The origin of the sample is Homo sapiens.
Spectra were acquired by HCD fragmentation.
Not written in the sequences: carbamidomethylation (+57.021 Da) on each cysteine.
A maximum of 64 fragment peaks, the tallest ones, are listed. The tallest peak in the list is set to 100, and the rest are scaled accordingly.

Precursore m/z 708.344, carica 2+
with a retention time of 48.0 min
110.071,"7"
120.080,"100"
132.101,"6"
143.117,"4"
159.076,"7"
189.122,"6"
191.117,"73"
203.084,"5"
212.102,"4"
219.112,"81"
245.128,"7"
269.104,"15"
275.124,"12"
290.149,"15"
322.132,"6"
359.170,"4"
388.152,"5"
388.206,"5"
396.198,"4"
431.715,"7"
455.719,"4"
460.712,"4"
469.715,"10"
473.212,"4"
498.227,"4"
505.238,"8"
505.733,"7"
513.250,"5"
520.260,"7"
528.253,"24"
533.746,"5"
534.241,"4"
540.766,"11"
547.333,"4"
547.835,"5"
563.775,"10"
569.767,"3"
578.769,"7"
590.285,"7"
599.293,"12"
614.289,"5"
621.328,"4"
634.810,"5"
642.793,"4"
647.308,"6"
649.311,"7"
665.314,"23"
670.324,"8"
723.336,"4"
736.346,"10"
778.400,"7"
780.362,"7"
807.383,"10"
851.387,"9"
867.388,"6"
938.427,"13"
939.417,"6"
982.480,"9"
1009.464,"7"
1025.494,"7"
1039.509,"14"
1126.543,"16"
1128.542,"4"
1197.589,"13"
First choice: FAASGGFLHHMAGL
How sure: 0.99
Modified residues: none | Elemental formula: C65H94N18O16S | Monoisotopic mass: 1414.6816 Da | Explained intensity: 72% | Residues whose order the peaks leave open: G6-F7
Fragment matches: H immonium = 110.071, F immonium = 120.080, y1 = 132.101, int. AS = 159.076, y2 = 189.122, a2 = 191.117, int. MA = 203.084, b2 = 219.112, int. HM = 269.104, int. HH = 275.124, b3 = 290.149, b4-H2O = 359.170, int. LHH = 388.206, b6-H2O = 473.212, b10(2+) = 513.250, y10(2+) = 520.260, y5 = 528.253, y11(2+) = 563.775, b11-H2O(2+) = 569.767, b11(2+) = 578.769, y12-H2O(2+) = 590.285, y12(2+) = 599.293, b12(2+) = 614.289, y13(2+) = 634.810, b13(2+) = 642.793, y6 = 665.314, y7 = 778.400, y9 = 982.480, b10 = 1025.494, y10 = 1039.509, y11 = 1126.543, y12 = 1197.589